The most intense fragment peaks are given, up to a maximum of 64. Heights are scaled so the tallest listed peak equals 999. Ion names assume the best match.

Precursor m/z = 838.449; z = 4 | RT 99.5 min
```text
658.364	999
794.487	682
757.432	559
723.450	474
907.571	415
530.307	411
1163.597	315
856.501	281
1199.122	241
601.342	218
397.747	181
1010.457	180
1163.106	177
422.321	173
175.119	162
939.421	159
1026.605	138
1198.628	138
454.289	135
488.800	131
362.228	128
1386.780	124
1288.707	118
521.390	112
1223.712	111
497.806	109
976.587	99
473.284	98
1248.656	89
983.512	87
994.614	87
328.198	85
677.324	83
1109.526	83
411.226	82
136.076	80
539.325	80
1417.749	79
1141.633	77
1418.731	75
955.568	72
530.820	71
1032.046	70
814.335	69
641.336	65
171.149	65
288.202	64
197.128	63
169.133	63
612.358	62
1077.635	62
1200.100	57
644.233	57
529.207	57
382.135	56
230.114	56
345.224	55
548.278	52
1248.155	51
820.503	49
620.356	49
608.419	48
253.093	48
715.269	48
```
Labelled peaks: 175.119 is y1, 288.202 is y2, 345.224 is y3, 473.284 is y5, 530.307 is y6, 601.342 is y7, 658.364 is y8, 757.432 is y9, 856.501 is y10, 955.568 is y11, 1026.605 is y12, 1141.633 is y13, 1288.707 is y14, 1417.749 is y15, 422.321 is b4, 521.390 is b5, 608.419 is b6, 723.450 is b7, 362.228 is b7^2, 794.487 is b8, 397.747 is b8^2, 907.571 is b9, 454.289 is b9^2, 497.806 is b10^2, 1223.712 is b12, 612.358 is b12^2, 1386.780 is b13, 1032.046 is b19^2, 1163.106 is b21^2, 1248.155 is b23^2, 328.198 is y3-NH3, 641.336 is y8-NH3, 976.587 is b10-H2O, 488.800 is b10-H2O^2, 1077.635 is b11-H2O, 539.325 is b11-H2O^2, 169.133 is PV-CO internal, 197.128 is PV internal, 230.114 is TQ internal, 253.093 is DH internal, 382.135 is DHE internal, 411.226 is PVVD internal, 529.207 is DHEF internal, 677.324 is PVVDHE internal, 136.076 is imm Y, 1163.597 is b21^2 M+1, 1248.656 is b23^2 M+1
Suggested sequence: [Dimethyl:2H(4)]-ASAK[Dimethyl:2H(4)]VSDAISTQYPVVDHEFDAVVVGAGGAGLR
Chance of being right: 0.90
Calculated monoisotopic mass: 3349.7758 Da
Intensity explained: 83%
Backbone bonds with an ion: 23 of 32
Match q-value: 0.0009
Measured neutral mass: 3349.767 Da

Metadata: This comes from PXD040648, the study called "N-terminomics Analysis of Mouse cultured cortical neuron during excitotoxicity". The sample derives from Mus musculus. Experimental condition: strain: C57BL/6; material: primary cortical neurons (embryonic, 7 days in vitro); medium: neurobasal medium with B27; extract: N-terminal peptide enrichment (TAILS); fraction: fraction 1. Protease used: trypsin. Data were collected with HCD fragmentation on LTQ Orbitrap.